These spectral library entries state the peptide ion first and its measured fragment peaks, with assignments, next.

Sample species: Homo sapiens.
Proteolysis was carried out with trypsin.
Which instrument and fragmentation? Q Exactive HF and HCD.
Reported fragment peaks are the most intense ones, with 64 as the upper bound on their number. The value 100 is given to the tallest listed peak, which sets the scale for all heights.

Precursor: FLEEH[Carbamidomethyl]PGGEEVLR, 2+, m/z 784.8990
120.082: 11 <F immonium>
127.087: 9
155.083: 17
167.094: 33
171.077: 21
175.120: 28 <y1>
188.104: 15
233.167: 13 <a2>
256.169: 13
261.161: 10 <b2>
269.130: 9
283.104: 13
284.166: 19
297.127: 7
309.121: 8
324.131: 9
326.148: 43
354.141: 10
355.205: 12
399.202: 7
416.226: 23
422.205: 9
453.173: 8 <int EEH[Carbamidomethyl]>
455.267: 10
483.258: 12
516.765: 6 <y9-H2O++>
524.214: 10
525.773: 11 <y9++>
590.302: 8
608.314: 27
609.304: 24
619.286: 7
637.300: 12
654.816: 8 <y11++>
680.342: 8
685.333: 25 <a5>
695.379: 16
708.332: 7
713.329: 27 <b5>
723.909: 7
724.378: 23
724.709: 9
733.368: 79
759.404: 9 <y7>
767.406: 15
775.895: 7 <p-H2O++>
776.389: 11
776.880: 6
804.405: 13
805.398: 7
856.457: 100 <y8>
861.425: 62
904.468: 12
932.464: 80
944.517: 9
968.468: 20
969.452: 7
1029.531: 9
1045.550: 8
1050.542: 10 <y9>
1102.569: 9
1215.627: 47
1216.607: 32
1217.595: 10
Reliability: 0.90